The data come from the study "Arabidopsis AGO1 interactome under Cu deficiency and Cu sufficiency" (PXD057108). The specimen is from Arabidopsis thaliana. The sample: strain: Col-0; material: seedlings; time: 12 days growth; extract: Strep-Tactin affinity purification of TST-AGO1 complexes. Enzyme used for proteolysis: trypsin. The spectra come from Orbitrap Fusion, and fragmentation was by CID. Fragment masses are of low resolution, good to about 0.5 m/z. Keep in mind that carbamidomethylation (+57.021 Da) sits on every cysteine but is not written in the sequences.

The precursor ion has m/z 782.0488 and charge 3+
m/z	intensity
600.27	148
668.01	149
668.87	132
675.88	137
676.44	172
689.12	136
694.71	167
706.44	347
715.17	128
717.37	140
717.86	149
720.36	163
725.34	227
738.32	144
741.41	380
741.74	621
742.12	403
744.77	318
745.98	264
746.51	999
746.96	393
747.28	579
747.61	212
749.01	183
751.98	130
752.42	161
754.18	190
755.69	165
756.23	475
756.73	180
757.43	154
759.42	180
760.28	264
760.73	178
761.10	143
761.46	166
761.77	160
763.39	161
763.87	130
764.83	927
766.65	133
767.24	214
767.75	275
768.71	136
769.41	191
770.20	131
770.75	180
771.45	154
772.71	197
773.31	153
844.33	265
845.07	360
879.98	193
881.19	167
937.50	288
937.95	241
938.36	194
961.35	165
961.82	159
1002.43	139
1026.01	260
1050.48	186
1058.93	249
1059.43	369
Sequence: VENQDAIDAAMVGMLADPKEAR, fairly high
PTMs: none
Mass error: +2.0 ppm
Matched intensity: 6%
Bond coverage: 4 of 21
Annotated peaks: y5 600.27, y20 3+ 706.44, y17 2+ 879.98, y18 2+ 937.50